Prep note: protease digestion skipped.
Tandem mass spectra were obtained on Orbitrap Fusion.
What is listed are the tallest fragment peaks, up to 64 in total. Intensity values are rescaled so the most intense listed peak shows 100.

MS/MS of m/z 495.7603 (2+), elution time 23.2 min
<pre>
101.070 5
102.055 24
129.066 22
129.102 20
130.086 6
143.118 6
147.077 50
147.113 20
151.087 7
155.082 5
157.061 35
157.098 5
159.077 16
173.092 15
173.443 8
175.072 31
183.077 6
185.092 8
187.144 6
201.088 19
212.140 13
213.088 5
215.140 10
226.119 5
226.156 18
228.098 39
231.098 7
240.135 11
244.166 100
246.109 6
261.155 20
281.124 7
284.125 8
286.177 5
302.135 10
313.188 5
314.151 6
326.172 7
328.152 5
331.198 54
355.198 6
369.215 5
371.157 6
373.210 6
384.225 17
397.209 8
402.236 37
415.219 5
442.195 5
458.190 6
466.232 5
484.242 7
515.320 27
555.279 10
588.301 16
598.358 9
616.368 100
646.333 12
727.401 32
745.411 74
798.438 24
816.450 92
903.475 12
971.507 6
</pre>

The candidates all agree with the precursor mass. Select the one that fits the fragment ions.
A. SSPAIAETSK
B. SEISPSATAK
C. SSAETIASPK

The peptide is SSAETIASPK (C). Matched fragment ions of the b and y series: 4 for A, 2 for B and 12 for C.

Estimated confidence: 0.99
Fragment annotation:
y1	147.113
y2	244.166
y3	331.198
y4	402.236
y5	515.320
y6	616.368
y7	745.411
y7++	373.210
y8	816.450
y9	903.475
b2	175.072
b3	246.109
y1-H2O	129.102
y1-NH3	130.086
y2-H2O	226.156
y3-H2O	313.188
y4-H2O	384.225
y6-H2O	598.358
y7-H2O	727.401
y8-H2O	798.438
b2-H2O	157.061
b3-H2O	228.098
b5-H2O	458.190
a2	147.077
internal-SP-CO	157.098
internal-SA	159.077
internal-AE-CO	173.092
internal-AE-H2O	183.077
internal-SP	185.092
internal-TI-CO	187.144
internal-AE	201.088
internal-ET-H2O	213.088
internal-TI	215.140
internal-ET	231.098
internal-AET-H2O	284.125
internal-TIA	286.177
internal-AET	302.135
internal-IASP	369.215
internal-AETI	415.219
imm E	102.055